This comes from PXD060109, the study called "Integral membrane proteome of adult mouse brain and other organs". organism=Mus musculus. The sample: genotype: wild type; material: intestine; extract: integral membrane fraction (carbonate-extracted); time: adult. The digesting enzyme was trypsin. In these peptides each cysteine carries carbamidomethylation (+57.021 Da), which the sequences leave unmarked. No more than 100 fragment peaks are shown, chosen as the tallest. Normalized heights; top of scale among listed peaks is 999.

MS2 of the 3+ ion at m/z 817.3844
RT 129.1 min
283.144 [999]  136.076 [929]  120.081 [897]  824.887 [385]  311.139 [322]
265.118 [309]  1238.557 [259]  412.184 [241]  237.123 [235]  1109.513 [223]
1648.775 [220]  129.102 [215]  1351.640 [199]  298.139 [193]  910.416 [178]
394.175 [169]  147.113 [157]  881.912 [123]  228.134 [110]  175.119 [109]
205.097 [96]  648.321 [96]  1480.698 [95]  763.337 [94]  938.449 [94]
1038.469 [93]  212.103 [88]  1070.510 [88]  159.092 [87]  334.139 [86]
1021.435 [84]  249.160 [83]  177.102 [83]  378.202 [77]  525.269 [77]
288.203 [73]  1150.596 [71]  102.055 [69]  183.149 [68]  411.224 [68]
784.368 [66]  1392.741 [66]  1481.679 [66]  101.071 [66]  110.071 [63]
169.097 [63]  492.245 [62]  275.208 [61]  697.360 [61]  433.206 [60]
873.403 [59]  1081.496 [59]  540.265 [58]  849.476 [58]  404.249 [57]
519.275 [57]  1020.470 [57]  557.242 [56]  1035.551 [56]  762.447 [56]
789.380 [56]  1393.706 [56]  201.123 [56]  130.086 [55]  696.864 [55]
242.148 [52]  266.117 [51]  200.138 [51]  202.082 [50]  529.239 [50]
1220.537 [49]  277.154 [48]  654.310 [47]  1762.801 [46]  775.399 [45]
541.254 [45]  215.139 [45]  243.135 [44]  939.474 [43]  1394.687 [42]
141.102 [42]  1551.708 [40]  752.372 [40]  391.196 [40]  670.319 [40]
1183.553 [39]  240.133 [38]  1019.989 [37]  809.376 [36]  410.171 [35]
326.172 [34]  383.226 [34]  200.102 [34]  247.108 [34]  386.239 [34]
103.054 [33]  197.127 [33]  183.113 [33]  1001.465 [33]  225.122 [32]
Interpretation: FYTYINPAEIEAQFDEDEKK
ID confidence: almost certain
Modified residues: none; Bonds covered: 18 of 19
Annotation:
147.113: y1
275.208: y2
404.249: y3
519.275: y4
648.321: y5
763.337: y6
910.416: y7
1038.469: y8
1109.513: y9
1238.557: y10
1351.640: y11
1480.698: y12
1551.708: y13
1648.775: y14
824.887: y14++
1762.801: y15
881.912: y15++
938.449: y16++
1019.989: y17++
1070.510: y18++
311.139: b2
412.184: b3
129.102: y1-H2O
130.086: y1-NH3
386.239: y3-H2O
1020.470: y8-H2O
1021.435: y8-NH3
1220.537: y10-H2O
873.403: y15-NH3++
394.175: b3-H2O
557.242: b4-H2O
670.319: b5-H2O
784.368: b6-H2O
1081.496: b9-H2O
283.144: a2
141.102: int(PA-CO)
169.097: int(PA)
200.102: int(AQ)
200.138: int(IN-CO)
212.103: int(NP)
215.139: int(EI-CO)
225.122: int(EI-H2O)
228.134: int(IN)
237.123: int(YT-CO)
243.135: int(EI)
247.108: int(YT-H2O)
249.160: int(YI-CO)
265.118: int(YT)
277.154: int(YI)
298.139: int(PAE)
378.202: int(TYI)
391.196: int(YIN)
411.224: int(PAEI)
492.245: int(TYIN)
540.265: int(PAEIE)
101.071: immonium Q
102.055: immonium E
120.081: immonium F
136.076: immonium Y